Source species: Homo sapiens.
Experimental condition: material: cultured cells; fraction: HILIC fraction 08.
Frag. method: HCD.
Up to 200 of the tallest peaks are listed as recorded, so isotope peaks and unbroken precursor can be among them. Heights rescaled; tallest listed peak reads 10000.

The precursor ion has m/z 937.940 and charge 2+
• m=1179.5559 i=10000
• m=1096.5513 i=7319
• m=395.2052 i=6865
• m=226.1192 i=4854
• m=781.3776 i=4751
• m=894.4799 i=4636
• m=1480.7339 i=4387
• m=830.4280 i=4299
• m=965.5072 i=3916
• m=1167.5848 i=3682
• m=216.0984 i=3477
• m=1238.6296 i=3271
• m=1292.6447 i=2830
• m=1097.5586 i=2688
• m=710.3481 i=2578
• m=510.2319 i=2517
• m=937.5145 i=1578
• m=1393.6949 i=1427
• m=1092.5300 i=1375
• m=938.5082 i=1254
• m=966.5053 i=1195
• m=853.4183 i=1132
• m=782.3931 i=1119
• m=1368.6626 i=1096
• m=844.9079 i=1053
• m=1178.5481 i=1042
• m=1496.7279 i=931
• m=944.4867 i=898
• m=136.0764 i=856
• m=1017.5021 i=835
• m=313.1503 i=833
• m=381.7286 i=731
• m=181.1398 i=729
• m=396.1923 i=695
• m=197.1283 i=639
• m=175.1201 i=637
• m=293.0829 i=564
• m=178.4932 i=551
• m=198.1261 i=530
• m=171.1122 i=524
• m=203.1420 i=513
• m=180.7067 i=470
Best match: TNYEEAAMAIASLN(deam)GYR (99%)
Calculated mass: 1873.8516 Da | Backbone bonds with an ion: 11 of 16 | Residues whose order the peaks leave open: T1-N2, Y3-E5, S12-L13, G15-Y16
Peak labels: y1 = 175.1201 | y3 = 395.2052 | y4 = 510.2319 | y6 = 710.3481 | y7 = 781.3776 | y8 = 894.4799 | y9 = 965.5072 | y10 = 1096.5513 | y11 = 1167.5848 | y12 = 1238.6296 | b2 = 216.0984 | immonium Y = 136.0764 | y9 isotope = 966.5053 | y10 isotope = 1097.5586